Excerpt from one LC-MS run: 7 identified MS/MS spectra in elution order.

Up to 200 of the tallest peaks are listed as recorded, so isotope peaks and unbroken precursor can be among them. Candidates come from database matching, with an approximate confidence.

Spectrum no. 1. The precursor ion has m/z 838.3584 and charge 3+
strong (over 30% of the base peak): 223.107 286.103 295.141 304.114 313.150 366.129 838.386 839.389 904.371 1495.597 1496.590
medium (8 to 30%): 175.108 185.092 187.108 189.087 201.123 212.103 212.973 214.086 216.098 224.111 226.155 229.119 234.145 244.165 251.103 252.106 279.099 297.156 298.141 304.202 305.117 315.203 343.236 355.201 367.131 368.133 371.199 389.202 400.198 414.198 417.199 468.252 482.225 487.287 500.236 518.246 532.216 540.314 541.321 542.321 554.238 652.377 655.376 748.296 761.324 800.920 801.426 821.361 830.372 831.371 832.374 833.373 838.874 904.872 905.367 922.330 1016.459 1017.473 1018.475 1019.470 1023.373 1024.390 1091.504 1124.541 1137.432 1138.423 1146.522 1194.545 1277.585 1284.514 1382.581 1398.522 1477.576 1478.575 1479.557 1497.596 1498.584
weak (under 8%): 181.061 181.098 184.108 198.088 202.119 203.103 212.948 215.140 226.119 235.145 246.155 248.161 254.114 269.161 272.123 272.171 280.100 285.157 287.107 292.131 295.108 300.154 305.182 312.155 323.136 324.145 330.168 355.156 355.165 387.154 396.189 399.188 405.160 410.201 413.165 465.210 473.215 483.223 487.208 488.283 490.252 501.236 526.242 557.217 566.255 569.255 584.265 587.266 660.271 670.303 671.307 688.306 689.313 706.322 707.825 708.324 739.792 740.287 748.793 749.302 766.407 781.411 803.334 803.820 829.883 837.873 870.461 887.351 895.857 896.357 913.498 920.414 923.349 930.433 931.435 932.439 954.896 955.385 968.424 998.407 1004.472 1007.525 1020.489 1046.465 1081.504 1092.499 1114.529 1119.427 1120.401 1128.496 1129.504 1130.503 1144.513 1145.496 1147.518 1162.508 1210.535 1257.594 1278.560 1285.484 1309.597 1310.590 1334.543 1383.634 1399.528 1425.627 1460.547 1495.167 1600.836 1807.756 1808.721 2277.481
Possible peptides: {"TSDLTSTPSQPNFNTC(cm)TQC(cm)HSK": "99%"}
Fragment matches:
y2: 234.145
y3: 371.199
y4: 532.216
y5: 660.271
y6: 761.324
y7: 922.330
y8: 1023.373
y9: 1137.432
y10: 1284.514
y11: 1398.522
y12: 1495.597
y12^2: 748.296
y15: 1807.756
y15^2: 904.371
y16^2: 954.896
y17^2: 998.407
b2: 189.087
b3: 304.114
b4: 417.199
b5: 518.246
b7: 706.322
b10: 1018.475
y9-18: 1119.427
y9-17: 1120.401
y12-18: 1477.576
y12-17: 1478.575
y12-17^2: 739.792
y13-18^2: 803.334
y13-17^2: 803.820
y15-17^2: 895.857
b3-18: 286.103
b4-18: 399.188
b5-18: 500.236
b6-18: 587.266
b7-18: 688.306
a4: 389.202
a5: 490.252
internal-PSQ-18: 295.141
internal-DLT-18: 312.155
internal-PSQ: 313.150
internal-DLT: 330.168
internal-PSQP: 410.201
internal-TPSQ: 414.198
internal-PNFN: 473.215
b3-18 M+1: 287.107
b3 M+1: 305.117
b5-18 M+1: 501.236
b7-18 M+1: 689.313
y12-17^2 M+1: 740.287
y12^2 M+1: 748.793
y15-17^2 M+1: 896.357
y15^2 M+1: 904.872
y15^2 M+2: 905.367
b10 M+1: 1019.470
y11 M+1: 1399.528
y12 M+1: 1496.590
y12 M+2: 1497.596
Another precursor seems to contribute: SYDYQSVC(cm)EPGAAPK (2+), giving y2 244.165, b2 251.103, y3 315.203, b3 366.129, y6 540.314, y8 830.372

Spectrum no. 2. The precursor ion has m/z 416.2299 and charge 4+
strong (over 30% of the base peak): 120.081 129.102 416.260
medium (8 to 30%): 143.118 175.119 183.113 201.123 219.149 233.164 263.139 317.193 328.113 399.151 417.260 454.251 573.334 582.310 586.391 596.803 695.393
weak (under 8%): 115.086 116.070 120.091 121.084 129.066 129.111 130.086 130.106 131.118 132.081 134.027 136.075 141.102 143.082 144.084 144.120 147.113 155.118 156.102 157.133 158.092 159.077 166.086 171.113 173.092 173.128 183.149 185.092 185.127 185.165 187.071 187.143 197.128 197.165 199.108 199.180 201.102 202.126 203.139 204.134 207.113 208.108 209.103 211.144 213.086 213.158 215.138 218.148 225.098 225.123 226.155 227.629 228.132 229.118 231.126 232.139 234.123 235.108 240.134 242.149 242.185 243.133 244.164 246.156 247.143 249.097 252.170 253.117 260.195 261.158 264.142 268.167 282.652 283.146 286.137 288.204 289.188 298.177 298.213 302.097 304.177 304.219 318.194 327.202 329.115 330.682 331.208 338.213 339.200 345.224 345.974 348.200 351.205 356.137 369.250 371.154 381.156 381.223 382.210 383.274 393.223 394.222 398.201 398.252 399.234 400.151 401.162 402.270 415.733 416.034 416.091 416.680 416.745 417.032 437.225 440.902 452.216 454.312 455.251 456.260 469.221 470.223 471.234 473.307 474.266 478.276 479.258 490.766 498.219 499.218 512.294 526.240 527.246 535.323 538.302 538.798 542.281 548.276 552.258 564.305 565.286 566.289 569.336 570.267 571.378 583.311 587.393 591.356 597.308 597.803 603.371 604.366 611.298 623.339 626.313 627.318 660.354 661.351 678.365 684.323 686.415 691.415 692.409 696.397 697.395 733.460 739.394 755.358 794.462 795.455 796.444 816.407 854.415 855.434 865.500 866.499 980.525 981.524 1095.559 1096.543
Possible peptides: {"LDIKPDDAVLQHAAR": "99%"}
Fragment matches:
y1: 175.119
y2: 246.156
y3: 317.193
y4: 454.251
y4^2: 227.629
y5: 582.310
y6: 695.393
y6^2: 348.200
y7: 794.462
y8: 865.500
y9: 980.525
y9^2: 490.766
y10: 1095.559
y10^2: 548.276
y11^2: 596.803
y12^3: 440.902
b2: 229.118
y1-17: 158.092
y4-17: 437.225
y5-17: 565.286
y5-17^2: 283.146
y6-17: 678.365
a2: 201.123
internal-DAV: 286.137
internal-DDA: 302.097
internal-PDD: 328.113
internal-PDDA: 399.151
internal-VLQH: 478.276
internal-PDDAV: 498.219
a2 M+1: 202.126
y4^2 M+1: 228.132
y3 M+1: 318.194
internal-PDD M+1: 329.115
internal-PDDA M+1: 400.151
y4 M+1: 455.251
y5-17 M+1: 566.289
y5 M+1: 583.311
y11^2 M+1: 597.308
y6 M+1: 696.397
y6 M+2: 697.395
y8 M+1: 866.499
y9 M+1: 981.524

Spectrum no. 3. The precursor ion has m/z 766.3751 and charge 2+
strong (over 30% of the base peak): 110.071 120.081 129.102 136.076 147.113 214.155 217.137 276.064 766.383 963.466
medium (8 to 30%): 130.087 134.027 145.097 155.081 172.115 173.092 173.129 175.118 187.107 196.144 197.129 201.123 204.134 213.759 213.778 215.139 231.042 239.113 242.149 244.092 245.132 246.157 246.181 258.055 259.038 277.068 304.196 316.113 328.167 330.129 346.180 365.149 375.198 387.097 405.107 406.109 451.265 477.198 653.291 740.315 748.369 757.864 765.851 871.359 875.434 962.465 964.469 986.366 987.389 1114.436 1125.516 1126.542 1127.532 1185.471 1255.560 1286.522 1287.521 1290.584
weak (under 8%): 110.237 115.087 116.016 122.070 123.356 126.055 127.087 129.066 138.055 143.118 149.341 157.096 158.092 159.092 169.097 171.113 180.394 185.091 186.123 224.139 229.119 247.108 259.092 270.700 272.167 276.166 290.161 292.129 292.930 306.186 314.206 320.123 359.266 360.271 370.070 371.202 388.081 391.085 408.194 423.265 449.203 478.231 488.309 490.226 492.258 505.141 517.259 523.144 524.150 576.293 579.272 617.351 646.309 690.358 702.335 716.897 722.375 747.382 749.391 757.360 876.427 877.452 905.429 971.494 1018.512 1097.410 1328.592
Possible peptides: {"QIFGDYKTTIC(cm)GK": "99%"}
Fragment matches:
y1: 147.113
y2: 204.134
y3: 365.149
y4: 478.231
y5: 579.272
y8: 971.494
y11: 1290.584
y12^2: 702.335
b2: 242.149
b11: 1328.592
y1-18: 129.102
y1-17: 130.087
y2-18: 186.123
y2-17: 187.107
y10-18: 1125.516
b2-18: 224.139
b3-18: 371.202
a2: 214.155
precursor-18^2: 757.360
precursor-17^2: 757.864
internal-FGD: 320.123
internal-TTIC(cm): 477.198
F immonium: 120.081
Y immonium: 136.076

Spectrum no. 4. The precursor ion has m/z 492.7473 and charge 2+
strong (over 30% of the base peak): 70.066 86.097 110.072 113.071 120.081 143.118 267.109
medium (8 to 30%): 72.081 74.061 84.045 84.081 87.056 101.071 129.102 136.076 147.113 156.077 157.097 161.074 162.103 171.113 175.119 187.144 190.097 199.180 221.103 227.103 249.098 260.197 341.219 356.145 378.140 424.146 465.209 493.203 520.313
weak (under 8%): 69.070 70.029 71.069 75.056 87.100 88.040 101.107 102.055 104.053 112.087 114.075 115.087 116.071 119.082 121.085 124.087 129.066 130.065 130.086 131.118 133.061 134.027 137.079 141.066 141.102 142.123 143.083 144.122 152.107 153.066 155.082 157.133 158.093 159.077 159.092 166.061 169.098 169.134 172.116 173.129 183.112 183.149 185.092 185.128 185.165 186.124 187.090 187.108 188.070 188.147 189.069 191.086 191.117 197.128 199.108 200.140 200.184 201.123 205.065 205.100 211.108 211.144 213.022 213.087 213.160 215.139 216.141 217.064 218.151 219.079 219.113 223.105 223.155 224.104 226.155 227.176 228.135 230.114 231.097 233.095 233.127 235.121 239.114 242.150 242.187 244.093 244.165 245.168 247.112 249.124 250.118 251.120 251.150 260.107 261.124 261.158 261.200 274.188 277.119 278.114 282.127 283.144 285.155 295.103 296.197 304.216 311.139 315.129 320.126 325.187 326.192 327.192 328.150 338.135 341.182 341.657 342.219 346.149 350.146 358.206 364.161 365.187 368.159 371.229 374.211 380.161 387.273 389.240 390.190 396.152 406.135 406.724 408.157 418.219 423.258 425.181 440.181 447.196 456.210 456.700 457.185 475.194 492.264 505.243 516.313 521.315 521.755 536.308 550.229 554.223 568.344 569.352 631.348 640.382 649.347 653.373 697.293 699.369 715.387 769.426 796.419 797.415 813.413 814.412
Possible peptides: {"GMFEPYLK": "99%"}
Fragment matches:
y1: 147.113
y2: 260.197
y3: 423.258
y4: 520.313
y6: 796.419
b2: 189.069
y1-18: 129.102
y1-17: 130.086
y2-18: 242.187
y5-18: 631.348
a2: 161.074
internal-MFE: 408.157
P immonium: 70.066
E-18 immonium: 84.045
K-17 immonium: 84.081
L/I immonium: 86.097
K immonium: 101.107
E immonium: 102.055
M immonium: 104.053
F immonium: 120.081
Y immonium: 136.076
P immonium M+1: 71.069
L/I immonium M+1: 87.100
F immonium M+1: 121.085
Y immonium M+1: 137.079
y2 M+1: 261.200
y4 M+1: 521.315

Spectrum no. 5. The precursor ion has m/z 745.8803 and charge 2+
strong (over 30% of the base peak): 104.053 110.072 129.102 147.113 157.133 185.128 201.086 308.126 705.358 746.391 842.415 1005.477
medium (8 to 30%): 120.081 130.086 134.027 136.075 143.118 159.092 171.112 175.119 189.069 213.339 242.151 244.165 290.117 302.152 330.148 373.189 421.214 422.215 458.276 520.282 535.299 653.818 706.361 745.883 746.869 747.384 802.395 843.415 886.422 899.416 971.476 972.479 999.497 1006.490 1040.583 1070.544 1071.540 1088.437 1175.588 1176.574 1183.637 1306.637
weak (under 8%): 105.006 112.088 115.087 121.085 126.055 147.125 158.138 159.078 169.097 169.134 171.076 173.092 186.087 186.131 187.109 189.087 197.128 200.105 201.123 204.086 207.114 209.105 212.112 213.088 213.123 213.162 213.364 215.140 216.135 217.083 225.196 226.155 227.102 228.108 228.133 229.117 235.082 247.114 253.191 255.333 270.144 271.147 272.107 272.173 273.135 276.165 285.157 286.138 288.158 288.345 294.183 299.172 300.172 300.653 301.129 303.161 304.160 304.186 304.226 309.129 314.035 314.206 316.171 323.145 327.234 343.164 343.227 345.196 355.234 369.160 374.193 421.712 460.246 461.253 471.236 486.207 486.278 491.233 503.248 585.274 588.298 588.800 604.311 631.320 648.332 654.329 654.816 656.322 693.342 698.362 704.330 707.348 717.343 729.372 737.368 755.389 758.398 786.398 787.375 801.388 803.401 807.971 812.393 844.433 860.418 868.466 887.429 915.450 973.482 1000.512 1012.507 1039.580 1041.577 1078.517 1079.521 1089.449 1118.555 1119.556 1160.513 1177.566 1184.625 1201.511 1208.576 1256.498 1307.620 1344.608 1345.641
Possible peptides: {"ALMGLYHGQVLC(cm)K": "99%"}
Fragment matches:
y1: 147.113
y2: 308.126
y3: 421.214
y4: 520.282
y5: 648.332
y6: 705.358
y7: 842.415
y8: 1005.477
y8^2: 503.248
y9: 1118.555
y10: 1175.588
y10^2: 588.298
y11: 1306.637
y11^2: 653.818
b2: 185.128
b3: 316.171
b4: 373.189
b5: 486.278
b7: 786.398
b9: 971.476
b10: 1070.544
b11: 1183.637
y1-18: 129.102
y1-17: 130.086
y2-18: 290.117
b6-18: 631.320
a2: 157.133
a4: 345.196
a5: 458.276
a7: 758.398
precursor-17^2: 737.368
precursor^2: 745.883
internal-GL-28: 143.118
internal-GL: 171.112
internal-GQ: 186.087
internal-MG: 189.069
internal-VL: 213.162
internal-QV: 228.133
internal-YH-28: 273.135
internal-GQV: 285.157
internal-YH: 301.129
internal-LMG: 302.152
internal-HGQ: 323.145
internal-HGQV: 422.215
internal-GLYH: 471.236
internal-YHGQ: 486.207
M immonium: 104.053
H immonium: 110.072
Y immonium: 136.075
a2 M+1: 158.138
b2 M+1: 186.131
y2 M+1: 309.129
b4 M+1: 374.193
y10^2 M+1: 588.800
y6 M+1: 706.361
y7 M+1: 843.415
b9 M+1: 972.479
b9 M+2: 973.482
b10 M+1: 1071.540
y9 M+1: 1119.556

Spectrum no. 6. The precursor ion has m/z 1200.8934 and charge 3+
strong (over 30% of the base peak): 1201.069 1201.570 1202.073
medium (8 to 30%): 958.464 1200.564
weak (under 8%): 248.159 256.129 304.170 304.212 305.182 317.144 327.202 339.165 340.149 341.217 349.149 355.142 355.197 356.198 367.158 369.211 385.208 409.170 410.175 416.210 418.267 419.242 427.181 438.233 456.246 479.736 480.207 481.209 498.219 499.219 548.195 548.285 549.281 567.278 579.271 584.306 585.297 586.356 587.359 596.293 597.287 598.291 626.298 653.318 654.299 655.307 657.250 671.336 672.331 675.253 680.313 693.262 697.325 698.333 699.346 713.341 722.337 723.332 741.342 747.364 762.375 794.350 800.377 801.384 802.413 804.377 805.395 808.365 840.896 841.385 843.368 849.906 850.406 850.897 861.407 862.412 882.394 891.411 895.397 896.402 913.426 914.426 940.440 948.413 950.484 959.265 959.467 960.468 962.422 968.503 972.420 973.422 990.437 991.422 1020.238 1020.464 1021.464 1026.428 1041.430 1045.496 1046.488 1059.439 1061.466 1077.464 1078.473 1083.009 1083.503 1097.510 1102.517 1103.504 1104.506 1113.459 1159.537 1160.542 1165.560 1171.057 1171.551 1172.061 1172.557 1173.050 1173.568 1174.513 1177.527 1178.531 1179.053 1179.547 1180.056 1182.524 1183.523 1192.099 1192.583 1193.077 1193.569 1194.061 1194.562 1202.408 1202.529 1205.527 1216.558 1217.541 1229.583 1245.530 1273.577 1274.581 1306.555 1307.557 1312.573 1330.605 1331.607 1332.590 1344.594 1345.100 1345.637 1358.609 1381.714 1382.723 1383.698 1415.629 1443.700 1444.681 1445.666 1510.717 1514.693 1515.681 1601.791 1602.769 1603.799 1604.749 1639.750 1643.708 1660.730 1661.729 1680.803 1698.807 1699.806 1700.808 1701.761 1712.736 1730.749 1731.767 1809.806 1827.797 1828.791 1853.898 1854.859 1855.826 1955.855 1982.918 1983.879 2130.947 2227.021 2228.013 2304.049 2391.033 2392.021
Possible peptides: {"(ac)-AEPSAVTQSPSISSSSSGAEPSALGGGGGSPGGC(cm)PALGTK": "99%"}
Fragment matches:
y2: 248.159
y3: 305.182
y4: 418.267
y6: 586.356
y7: 747.364
y9: 861.407
y10: 958.464
y10^2: 479.736
y11: 1045.496
y12: 1102.517
y13: 1159.537
y14: 1216.558
y15: 1273.577
y16: 1330.605
y17: 1443.700
y19^2: 801.384
y20: 1698.807
y20^2: 849.906
y27: 2304.049
b3: 340.149
b4: 427.181
b5: 498.219
b6: 597.287
b7: 698.333
b9: 913.426
b11: 1097.510
y17-18^2: 713.341
y20-18: 1680.803
y20-18^2: 840.896
y20-17^2: 841.385
b4-18: 409.170
b5-18: 480.207
b6-18: 579.271
b12-18: 1192.583
internal-PSA: 256.129
internal-TQS: 317.144
internal-PSAV: 355.197
internal-PSAL: 369.211
internal-SPSI: 385.208
internal-VTQS: 416.210
internal-PSAVT: 456.246
internal-PSAVTQ: 584.306
internal-PSAV M+1: 356.198
b4-18 M+1: 410.175
b5-18 M+1: 481.209
b5 M+1: 499.219
y6 M+1: 587.359
b6 M+1: 598.291
y20^2 M+1: 850.406
y9 M+1: 862.412
b9 M+1: 914.426
y10 M+1: 959.467
y10 M+2: 960.468
y13 M+1: 1160.542
y15 M+1: 1274.581
y16 M+1: 1331.607
y20 M+1: 1699.806
y20 M+2: 1700.808

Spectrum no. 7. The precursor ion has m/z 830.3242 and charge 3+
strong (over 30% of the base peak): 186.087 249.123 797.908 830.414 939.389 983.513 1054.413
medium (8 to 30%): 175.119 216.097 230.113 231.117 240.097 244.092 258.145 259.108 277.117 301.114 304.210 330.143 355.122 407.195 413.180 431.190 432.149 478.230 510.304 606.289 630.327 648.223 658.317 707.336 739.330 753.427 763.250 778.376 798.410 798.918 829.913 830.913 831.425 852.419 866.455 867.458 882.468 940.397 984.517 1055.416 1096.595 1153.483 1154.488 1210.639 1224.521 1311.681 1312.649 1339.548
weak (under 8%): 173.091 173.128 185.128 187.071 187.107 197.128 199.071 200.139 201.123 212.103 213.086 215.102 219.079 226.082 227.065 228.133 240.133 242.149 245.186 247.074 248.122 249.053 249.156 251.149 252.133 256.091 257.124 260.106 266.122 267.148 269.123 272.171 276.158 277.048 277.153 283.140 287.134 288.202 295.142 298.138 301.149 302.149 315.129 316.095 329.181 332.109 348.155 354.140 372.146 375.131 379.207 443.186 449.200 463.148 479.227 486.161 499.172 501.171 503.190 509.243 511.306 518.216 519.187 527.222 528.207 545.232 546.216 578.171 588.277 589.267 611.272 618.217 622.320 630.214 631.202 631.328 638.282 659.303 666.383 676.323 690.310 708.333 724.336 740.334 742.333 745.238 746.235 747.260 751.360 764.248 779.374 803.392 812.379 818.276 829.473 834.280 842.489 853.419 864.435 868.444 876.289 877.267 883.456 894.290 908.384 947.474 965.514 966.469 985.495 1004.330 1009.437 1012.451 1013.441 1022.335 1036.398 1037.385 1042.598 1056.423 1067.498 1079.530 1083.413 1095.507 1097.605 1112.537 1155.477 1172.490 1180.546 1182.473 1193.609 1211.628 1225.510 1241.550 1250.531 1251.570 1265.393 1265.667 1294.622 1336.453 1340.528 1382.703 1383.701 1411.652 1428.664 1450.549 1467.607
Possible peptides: {"NADMSEDMQQDAVDC(cm)ATQAMEK": "99%"}
Fragment matches:
y2: 276.158
y3: 407.195
y4: 478.230
y5: 606.289
y6: 707.336
y7: 778.376
y8: 939.389
y9: 1054.413
y10: 1153.483
y11: 1224.521
y12: 1339.548
y13: 1467.607
b2: 186.087
b3: 301.114
b4: 432.149
b5: 519.187
b6: 648.223
b7: 763.250
b8: 894.290
y2-18: 258.145
y5-18: 588.277
y5-17: 589.267
y6-17: 690.310
y9-18: 1036.398
y9-17: 1037.385
b5-18: 501.171
b6-18: 630.214
b6-17: 631.202
b7-18: 745.238
b8-18: 876.289
b8-17: 877.267
internal-ATQ-18: 283.140
internal-ATQ: 301.149
internal-QDA: 315.129
internal-SED: 332.109
internal-DMQ: 375.131
internal-QQDA: 443.186
internal-DMSE: 463.148
internal-DMQQ: 503.190
b7-18 M+1: 746.235
b7 M+1: 764.248
y7 M+1: 779.374
y8 M+1: 940.397
y9 M+1: 1055.416
y9 M+2: 1056.423
y10 M+1: 1154.488

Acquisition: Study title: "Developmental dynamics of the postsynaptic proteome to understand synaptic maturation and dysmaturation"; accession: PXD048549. Species listed for the study: Callithrix jacchus and Mus musculus. The sample: health: normal; time: adult; extract: postsynaptic density fraction. For digestion, trypsin was used. MS instrument: Q Exactive HF-X | fragmentation: HCD.